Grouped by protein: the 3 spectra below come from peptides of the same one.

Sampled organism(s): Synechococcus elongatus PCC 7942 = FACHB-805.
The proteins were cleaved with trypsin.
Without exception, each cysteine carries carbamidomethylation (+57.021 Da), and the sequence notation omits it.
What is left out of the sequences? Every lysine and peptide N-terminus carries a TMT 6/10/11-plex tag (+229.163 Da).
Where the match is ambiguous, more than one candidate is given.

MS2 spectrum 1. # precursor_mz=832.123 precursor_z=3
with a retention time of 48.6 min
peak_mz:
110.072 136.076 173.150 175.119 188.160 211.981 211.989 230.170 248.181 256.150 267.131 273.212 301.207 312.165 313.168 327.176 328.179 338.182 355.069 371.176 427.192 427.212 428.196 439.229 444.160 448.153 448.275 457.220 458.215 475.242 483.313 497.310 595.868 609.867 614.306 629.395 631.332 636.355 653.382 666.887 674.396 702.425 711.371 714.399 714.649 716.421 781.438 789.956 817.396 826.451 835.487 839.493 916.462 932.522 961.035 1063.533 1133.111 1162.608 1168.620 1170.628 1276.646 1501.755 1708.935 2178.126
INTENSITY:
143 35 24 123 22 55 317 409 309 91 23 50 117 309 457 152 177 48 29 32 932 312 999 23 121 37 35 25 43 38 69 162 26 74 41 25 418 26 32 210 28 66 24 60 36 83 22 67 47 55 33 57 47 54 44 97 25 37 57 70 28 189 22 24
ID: AFSTKPQNVFVADGVHYR
Reliability: confident
Fragment matches: 175.119 y1; 338.182 y2; 475.242 y3; 631.332 y5; 817.396 y7; 916.462 y8; 1063.533 y9; 1162.608 y10; 1276.646 y11; 1501.755 y13; 301.207 b1; 448.275 b2; 636.355 b4; 497.310 b5++; 609.867 b7++; 666.887 b8++; 716.421 b9++; 789.956 b10++; 839.493 b11++; 932.522 b13++; 961.035 b14++; 458.215 y3-NH3; 614.306 y5-NH3; 781.438 b10-NH3++; 273.212 a1; 826.451 precursor-NH3+++; 439.229 internal-PQNV; 457.220 internal-GVHY; 110.072 imm. H; 136.076 imm. Y; 230.170 intact tag

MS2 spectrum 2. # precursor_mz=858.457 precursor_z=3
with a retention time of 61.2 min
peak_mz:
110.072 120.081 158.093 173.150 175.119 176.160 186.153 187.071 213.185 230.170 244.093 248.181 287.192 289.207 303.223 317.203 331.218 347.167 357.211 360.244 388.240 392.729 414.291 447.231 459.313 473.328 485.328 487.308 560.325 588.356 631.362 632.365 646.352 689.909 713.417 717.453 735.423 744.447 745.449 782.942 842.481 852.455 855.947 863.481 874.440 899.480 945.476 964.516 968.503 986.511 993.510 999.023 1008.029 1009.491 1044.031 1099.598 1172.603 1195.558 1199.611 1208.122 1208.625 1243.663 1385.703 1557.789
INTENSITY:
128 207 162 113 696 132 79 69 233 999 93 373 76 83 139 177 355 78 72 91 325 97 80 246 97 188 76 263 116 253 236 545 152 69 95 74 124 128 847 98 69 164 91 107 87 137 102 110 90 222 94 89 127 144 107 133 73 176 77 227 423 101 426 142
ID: SAVTFQGTKGESFESLVGDR
Reliability: confident
Fragment matches: 175.119 y1; 347.167 y3; 646.352 y6; 1009.491 y9; 1195.558 y11; 855.947 y14++; 993.510 y16++; 1044.031 y17++; 317.203 b1; 388.240 b2; 487.308 b3; 588.356 b4; 735.423 b5; 863.481 b6; 689.909 b9++; 782.942 b11++; 964.516 b14++; 1008.029 b15++; 158.093 y1-NH3; 999.023 b15-H2O++; 289.207 a1; 360.244 a2; 459.313 a3; 852.455 precursor-H2O+++; 357.211 internal-SLVG; 631.362 internal-KGES; 120.081 imm. F; 230.170 intact tag

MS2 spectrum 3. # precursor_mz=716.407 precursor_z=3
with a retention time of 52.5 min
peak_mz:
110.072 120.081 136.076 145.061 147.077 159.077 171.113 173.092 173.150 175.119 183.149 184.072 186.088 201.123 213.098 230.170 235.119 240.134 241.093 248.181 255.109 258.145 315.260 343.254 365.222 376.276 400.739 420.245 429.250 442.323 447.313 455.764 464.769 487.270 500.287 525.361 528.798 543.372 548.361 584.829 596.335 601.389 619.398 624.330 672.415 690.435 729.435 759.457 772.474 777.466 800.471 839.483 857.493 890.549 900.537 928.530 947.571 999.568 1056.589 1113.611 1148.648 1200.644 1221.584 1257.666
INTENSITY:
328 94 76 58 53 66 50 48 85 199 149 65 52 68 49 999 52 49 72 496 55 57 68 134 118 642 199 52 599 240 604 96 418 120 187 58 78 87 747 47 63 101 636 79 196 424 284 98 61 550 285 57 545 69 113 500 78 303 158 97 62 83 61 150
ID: LVTEGAGAAGGSGLSAATAK
Reliability: confident
Fragment matches: 376.276 y1; 447.313 y2; 548.361 y3; 619.398 y4; 690.435 y5; 777.466 y6; 890.549 y7; 947.571 y8; 1148.648 y11; 343.254 b1; 442.323 b2; 543.372 b3; 672.415 b4; 729.435 b5; 800.471 b6; 857.493 b7; 928.530 b8; 999.568 b9; 1056.589 b10; 1113.611 b11; 1200.644 b12; 1257.666 b13; 601.389 y4-H2O; 759.457 y6-H2O; 525.361 b3-H2O; 839.483 b7-H2O; 315.260 a1; 772.474 a6; 900.537 a8; 145.061 internal-GS; 159.077 internal-SA; 171.113 internal-GL; 173.092 internal-AT; 186.088 internal-GAG; 201.123 internal-VT; 240.134 internal-SGL-H2O; 258.145 internal-SGL; 230.170 intact tag

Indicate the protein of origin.
Inner membrane protein-like (Synpcc7942_1617, Q31MS2).

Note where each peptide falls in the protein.
AFSTKPQNVFVADGVHYR (145-162), SAVTFQGTKGESFESLVGDR (179-198), LVTEGAGAAGGSGLSAATAK (349-368).

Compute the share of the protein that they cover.
The protein has 392 residues and they cover 58 of them (15%).